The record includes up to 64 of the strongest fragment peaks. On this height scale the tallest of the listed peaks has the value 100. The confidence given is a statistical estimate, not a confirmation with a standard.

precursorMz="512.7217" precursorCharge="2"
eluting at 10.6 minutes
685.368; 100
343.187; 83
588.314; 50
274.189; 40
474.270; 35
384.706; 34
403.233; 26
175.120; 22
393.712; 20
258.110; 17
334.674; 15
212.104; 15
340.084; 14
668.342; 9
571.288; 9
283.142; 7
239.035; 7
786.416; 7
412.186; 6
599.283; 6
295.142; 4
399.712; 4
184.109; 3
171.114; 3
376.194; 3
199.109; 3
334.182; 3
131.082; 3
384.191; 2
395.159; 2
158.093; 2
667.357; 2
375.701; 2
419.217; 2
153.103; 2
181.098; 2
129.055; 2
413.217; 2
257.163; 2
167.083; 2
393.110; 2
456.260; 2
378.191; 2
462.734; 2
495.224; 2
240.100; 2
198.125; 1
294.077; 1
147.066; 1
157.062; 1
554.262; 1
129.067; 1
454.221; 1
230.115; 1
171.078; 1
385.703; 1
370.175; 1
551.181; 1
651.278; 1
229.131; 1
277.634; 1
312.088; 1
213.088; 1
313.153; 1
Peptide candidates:
#1 SC(triox)TPNAEVR, fairly confident
Modified residues: trioxidation on C2
Theoretical neutral mass: 1023.4291 Da
Intensity explained: 88%
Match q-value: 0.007
Observed mass: 1023.429 Da
Peak identities:
mz,ion
685.368,y6
343.187,y6(2+)
588.314,y5
274.189,y2
474.270,y4
384.706,y7-H2O(2+)
403.233,y3
175.120,y1
393.712,y7(2+)
334.674,y6-NH3(2+)
212.104,int. PN
340.084,b3
668.342,y6-NH3
571.288,y5-NH3
283.142,int. PNA
239.035,b2
786.416,y7
412.186,int. PNAE
295.142,int. TPN-H2O
184.109,int. PN-CO
171.114,int. TP-CO
199.109,int. TP
334.182,y6-H2O(2+)
384.191,int. TPNA
158.093,y1-NH3
667.357,y6-H2O
181.098,int. TP-H2O
257.163,y2-NH3
456.260,y4-H2O
551.181,b5
312.088,a3
313.153,int. TPN

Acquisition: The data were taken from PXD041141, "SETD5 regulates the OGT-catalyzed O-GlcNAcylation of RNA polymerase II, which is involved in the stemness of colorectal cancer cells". The sample is from Homo sapiens. Recorded for this sample: strain: HEK293T; material: cells, anti-FLAG immunoprecipitate (SETD5 gel band); genotype: Flag-SETD5 and OGT overexpression; treatment: Thiamet-G (OGA inhibitor); extract: anti-FLAG immunoprecipitation, in-gel tryptic digest. Protein digestion was performed with trypsin. Spectra were acquired by HCD fragmentation; the instrument was Orbitrap Fusion Lumos.